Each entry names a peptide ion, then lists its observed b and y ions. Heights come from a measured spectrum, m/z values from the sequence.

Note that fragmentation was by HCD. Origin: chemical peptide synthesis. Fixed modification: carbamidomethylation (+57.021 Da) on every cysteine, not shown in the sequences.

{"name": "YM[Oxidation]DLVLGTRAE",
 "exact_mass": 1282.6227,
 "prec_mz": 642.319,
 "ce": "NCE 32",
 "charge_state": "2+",
 "mz_values": [148.060, 311.106, 375.199, 426.133, 476.246, 533.268, 533.273, 539.217, 568.792, 638.285, 646.352, 745.420, 751.370, 858.504, 973.531, 1120.567],
 "intensity_values": [1, 24, 4, 55, 7, 66, 66, 19, 2, 6, 100, 69, 1, 25, 82, 4],
 "ion": ["y1", "b2", "y3", "b3", "y4", "y5", "b9^2", "b4", "b10^2", "b5", "y6", "y7", "b6", "y8", "y9", "y10"]}

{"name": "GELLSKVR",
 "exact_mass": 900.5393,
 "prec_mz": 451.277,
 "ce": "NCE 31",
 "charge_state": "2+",
 "mz_values": [175.119, 187.071, 245.161, 274.187, 300.155, 301.703, 358.245, 402.282, 413.239, 422.766, 489.314, 500.271, 602.398, 715.482],
 "intensity_values": [32, 40, 3, 7, 33, 14, 27, 14, 2, 3, 100, 1, 72, 32],
 "ion": ["y1", "b2", "y4^2", "y2", "b3", "y5^2", "y6^2", "y3", "b4", "y7^2", "y4", "b5", "y5", "y6"]}

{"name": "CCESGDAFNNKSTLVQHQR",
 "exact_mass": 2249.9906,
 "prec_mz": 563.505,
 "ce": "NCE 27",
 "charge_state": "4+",
 "mz_values": [220.622, 303.178, 321.069, 334.185, 440.236, 442.241, 450.111, 484.767, 491.264, 514.943, 548.815, 553.285, 568.295, 572.292, 601.303, 605.836, 644.317, 662.858, 667.363, 697.661, 709.192, 736.392, 771.910, 780.229, 792.825, 829.424, 857.935, 901.451],
 "intensity_values": [5, 18, 31, 7, 46, 6, 16, 22, 7, 54, 18, 16, 63, 31, 100, 9, 76, 55, 25, 30, 19, 37, 19, 15, 7, 7, 16, 16],
 "ion": ["y3^2", "y2", "b2", "y5^2", "y3", "y11^3", "b3", "y8^2", "y12^3", "y13^3", "y9^2", "y14^3", "y4", "y15^3", "y16^3", "y10^2", "y17^3", "y11^2", "y5", "y18^3", "b6", "y12^2", "y13^2", "b7", "b14^2", "y14^2", "y15^2", "y16^2"]}

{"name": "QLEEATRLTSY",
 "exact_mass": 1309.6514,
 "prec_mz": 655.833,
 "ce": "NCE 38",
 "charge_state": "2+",
 "mz_values": [182.081, 242.150, 269.113, 371.193, 406.219, 470.740, 565.296, 639.346, 740.394, 811.431, 940.473, 1069.516, 1182.600],
 "intensity_values": [100, 11, 11, 4, 5, 5, 4, 8, 19, 53, 39, 56, 7],
 "ion": ["y1", "b2", "y2", "b3", "y7^2", "y8^2", "b10^2", "y5", "y6", "y7", "y8", "y9", "y10"]}

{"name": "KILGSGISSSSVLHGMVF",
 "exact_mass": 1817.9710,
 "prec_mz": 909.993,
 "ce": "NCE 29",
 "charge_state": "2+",
 "mz_values": [166.086, 242.186, 265.155, 355.270, 412.292, 453.217, 499.324, 556.345, 558.817, 590.276, 615.359, 669.429, 683.888, 703.360, 712.399, 756.461, 777.919, 789.403, 802.428, 827.453, 843.493, 845.945, 889.460, 930.525, 976.492, 1017.557, 1063.524, 1116.626, 1150.556, 1229.710, 1263.640, 1320.662, 1366.769, 1464.715],
 "intensity_values": [3, 9, 6, 15, 5, 2, 7, 4, 2, 34, 1, 14, 36, 15, 73, 4, 79, 6, 2, 100, 3, 3, 4, 2, 5, 3, 5, 10, 17, 23, 4, 5, 3, 5],
 "ion": ["y1", "b2", "y2", "b3", "b4", "y4", "b5", "b6", "b12^2", "y5", "b13^2", "b7", "b14^2", "y6", "b15^2", "b8", "b16^2", "y16^2", "y7", "b17^2", "b9", "y17^2", "y8", "b10", "y9", "b11", "y10", "b12", "y11", "b13", "y12", "y13", "b14", "y15"]}

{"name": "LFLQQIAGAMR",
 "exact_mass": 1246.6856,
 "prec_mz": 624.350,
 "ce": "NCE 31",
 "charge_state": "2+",
 "mz_values": [175.119, 253.131, 261.160, 306.159, 309.673, 373.703, 374.244, 377.197, 434.218, 437.732, 494.274, 502.302, 505.255, 567.808, 618.339, 630.361, 743.445, 746.398, 874.456, 987.540, 1134.609],
 "intensity_values": [11, 1, 88, 7, 1, 1, 13, 4, 38, 5, 5, 6, 78, 2, 62, 6, 2, 100, 80, 75, 8],
 "ion": ["y1", "y5^2", "b2", "y2", "y6^2", "y7^2", "b3", "y3", "y4", "y8^2", "y9^2", "b4", "y5", "y10^2", "y6", "b5", "b6", "y7", "y8", "y9", "y10"]}

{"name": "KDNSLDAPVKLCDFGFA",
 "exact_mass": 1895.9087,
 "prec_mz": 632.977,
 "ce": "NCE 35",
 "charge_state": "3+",
 "mz_values": [223.106, 237.123, 244.129, 279.648, 294.145, 337.161, 358.172, 372.680, 421.206, 445.204, 534.788, 558.288, 591.330, 671.345, 673.315, 728.859, 744.352, 770.379, 802.393, 830.904, 841.405, 904.438, 940.473, 1056.518, 1068.568, 1153.571, 1181.652],
 "intensity_values": [3, 100, 13, 1, 9, 5, 9, 3, 5, 10, 3, 28, 9, 20, 71, 94, 89, 3, 6, 34, 6, 4, 47, 1, 6, 3, 2],
 "ion": ["b4^2", "y2", "b2", "b5^2", "y3", "b6^2", "b3", "b7^2", "b8^2", "b4", "b10^2", "b5", "b11^2", "b12^2", "b6", "b13^2", "b7", "y14^2", "b14^2", "b15^2", "b8", "b16^2", "b9", "y9", "b10", "y10", "b11"]}

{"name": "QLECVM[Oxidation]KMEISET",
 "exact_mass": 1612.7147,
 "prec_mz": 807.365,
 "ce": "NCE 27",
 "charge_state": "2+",
 "mz_values": [120.066, 242.150, 249.108, 336.140, 371.193, 583.256, 630.292, 639.798, 683.314, 743.335, 984.438, 1083.506, 1165.505, 1278.589, 1365.621, 1372.579],
 "intensity_values": [13, 89, 23, 69, 73, 100, 23, 18, 44, 13, 22, 14, 41, 85, 15, 21],
 "ion": ["y1", "b2", "y2", "y3", "b3", "b9^2", "b5", "b10^2", "b11^2", "y12^2", "y8", "y9", "b9", "b10", "b11", "y11"]}

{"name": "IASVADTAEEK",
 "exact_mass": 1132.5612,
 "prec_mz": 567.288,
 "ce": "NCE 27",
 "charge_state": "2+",
 "mz_values": [147.113, 185.128, 272.160, 276.155, 405.198, 431.711, 475.227, 476.235, 510.746, 557.293, 577.283, 692.310, 763.347, 862.415, 949.447, 1020.484],
 "intensity_values": [13, 62, 25, 4, 3, 4, 4, 2, 2, 2, 9, 24, 80, 20, 100, 36],
 "ion": ["y1", "b2", "b3", "y2", "y3", "y8^2", "y9^2", "y4", "y10^2", "b6", "y5", "y6", "y7", "y8", "y9", "y10"]}